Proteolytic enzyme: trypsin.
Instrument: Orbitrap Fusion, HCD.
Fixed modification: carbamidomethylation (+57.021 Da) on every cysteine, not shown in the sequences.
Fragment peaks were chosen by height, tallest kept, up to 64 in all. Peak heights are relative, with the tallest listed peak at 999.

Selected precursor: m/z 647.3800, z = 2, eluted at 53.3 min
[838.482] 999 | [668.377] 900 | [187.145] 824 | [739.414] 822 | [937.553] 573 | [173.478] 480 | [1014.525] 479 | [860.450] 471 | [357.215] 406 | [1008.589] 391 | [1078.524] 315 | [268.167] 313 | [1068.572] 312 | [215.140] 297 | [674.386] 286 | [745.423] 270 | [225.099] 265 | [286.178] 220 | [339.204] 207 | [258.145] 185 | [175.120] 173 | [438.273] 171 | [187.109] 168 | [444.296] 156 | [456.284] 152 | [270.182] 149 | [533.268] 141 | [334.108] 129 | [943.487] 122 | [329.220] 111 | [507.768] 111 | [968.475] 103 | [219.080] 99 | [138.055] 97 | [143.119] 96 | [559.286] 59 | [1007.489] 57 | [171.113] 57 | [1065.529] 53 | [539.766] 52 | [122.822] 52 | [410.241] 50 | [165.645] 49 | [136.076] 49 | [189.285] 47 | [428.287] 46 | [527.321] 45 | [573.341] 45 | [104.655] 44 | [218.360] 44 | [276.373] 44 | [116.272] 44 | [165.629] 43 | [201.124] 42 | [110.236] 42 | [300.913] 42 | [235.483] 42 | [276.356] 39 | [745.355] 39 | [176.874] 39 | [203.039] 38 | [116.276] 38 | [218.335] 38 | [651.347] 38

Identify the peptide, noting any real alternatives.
{"VSVAVVAPGELPR": 0.99}

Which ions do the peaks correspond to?
143.119 → int(VA-CO)
171.113 → int(VA)
175.120 → y1
187.109 → b2
258.145 → int(SVA)
268.167 → b3-H2O
270.182 → int(VAV)
286.178 → b3
329.220 → a4
339.204 → b4-H2O
357.215 → b4
428.287 → a5
438.273 → b5-H2O
456.284 → b5
651.347 → y6-NH3
668.377 → y6
739.414 → y7
838.482 → y8
937.553 → y9
1008.589 → y10

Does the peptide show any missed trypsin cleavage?
Missed sites: 0.

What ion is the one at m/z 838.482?
At m/z 838.482: y8, corresponding to the last 8 residues (VAPGELPR), charge 1+.

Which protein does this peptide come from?
Phenylacetate-coenzyme A ligase (paaK-1, Q72ES9), residues 404 to 416.